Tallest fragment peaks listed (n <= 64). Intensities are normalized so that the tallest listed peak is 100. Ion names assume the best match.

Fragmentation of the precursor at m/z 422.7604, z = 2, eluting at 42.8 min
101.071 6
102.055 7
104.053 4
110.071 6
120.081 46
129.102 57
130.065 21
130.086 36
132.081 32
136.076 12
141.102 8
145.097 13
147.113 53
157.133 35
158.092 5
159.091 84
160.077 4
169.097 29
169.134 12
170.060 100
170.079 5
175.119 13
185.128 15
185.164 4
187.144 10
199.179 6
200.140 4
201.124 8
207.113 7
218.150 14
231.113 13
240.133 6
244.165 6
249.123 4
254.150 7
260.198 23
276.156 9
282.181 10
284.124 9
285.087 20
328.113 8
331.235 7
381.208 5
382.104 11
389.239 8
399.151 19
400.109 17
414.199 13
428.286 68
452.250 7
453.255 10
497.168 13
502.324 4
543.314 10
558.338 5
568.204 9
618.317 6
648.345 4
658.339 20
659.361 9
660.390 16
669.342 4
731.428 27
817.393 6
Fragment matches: y1+ 147.113 | y2+ 276.156 | y3+ 389.239 | y4+ 502.324 | y6+ 660.390 | y7+ 731.428 | b2+ 185.128 | y1-H2O+ 129.102 | y1-NH3+ 130.086 | a2+ 157.133 | imm(E) 102.055
Leading candidate: IAGTLLEK
Match probability: 99%
Competing matches: none in contention
Molecular formula: C38H69N9O12 | Monoisotopic mass: 843.5066 Da | Cleavages seen: 6 of 7 | Protein match: Holliday junction branch migration complex subunit RuvA (ruvA, Q1LRB6) | Residues: 5-12 | Organism: Cupriavidus metallidurans | Neutral mass: 843.506 Da | Stretches of unproven order: G3-T4

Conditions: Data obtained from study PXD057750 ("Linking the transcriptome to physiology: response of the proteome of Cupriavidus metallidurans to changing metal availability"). The biological material was derived from Cupriavidus metallidurans CH34. Sample conditions: medium: Tris-buffered mineral salt medium with sodium gluconate. The digest was prepared with trypsin. The instrument in this experiment was Orbitrap Exploris 480; ions were fragmented by HCD.